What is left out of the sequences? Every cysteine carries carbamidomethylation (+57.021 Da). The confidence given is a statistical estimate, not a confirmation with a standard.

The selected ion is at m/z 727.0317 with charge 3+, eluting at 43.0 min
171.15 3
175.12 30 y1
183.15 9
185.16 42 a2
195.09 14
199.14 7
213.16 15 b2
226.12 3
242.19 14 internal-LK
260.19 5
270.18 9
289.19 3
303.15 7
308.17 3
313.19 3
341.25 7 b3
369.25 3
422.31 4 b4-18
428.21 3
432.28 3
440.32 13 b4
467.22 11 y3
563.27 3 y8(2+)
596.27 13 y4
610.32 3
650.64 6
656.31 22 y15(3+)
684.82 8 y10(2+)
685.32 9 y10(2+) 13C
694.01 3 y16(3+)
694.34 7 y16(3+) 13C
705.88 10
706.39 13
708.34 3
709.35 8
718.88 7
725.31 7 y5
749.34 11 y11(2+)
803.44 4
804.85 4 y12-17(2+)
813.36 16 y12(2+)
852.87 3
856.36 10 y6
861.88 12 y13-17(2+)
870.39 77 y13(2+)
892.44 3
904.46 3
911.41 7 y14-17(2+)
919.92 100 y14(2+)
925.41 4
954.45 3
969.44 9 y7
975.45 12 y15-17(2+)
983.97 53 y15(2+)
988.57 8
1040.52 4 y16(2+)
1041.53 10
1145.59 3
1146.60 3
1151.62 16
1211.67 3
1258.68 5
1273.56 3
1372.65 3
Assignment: VLKVNQENERLMEEYER [99%]
Modifications: none
Elemental formula: C92H151N27O32S
Theoretical neutral mass: 2178.0739 Da
Precursor mass error: -0.3 ppm
Matched intensity: 73%
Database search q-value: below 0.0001
Protein match: F-actin cross-linking protein (DPMN_090261, A0A9D4KXE1)
Protein's organism: Dreissena polymorpha
Neutral mass: 2178.073 Da

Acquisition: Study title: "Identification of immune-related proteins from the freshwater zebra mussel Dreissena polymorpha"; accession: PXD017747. The sample was sourced from Dreissena polymorpha. Proteins were proteolysed with trypsin. Instrument for these spectra: Q Exactive HF.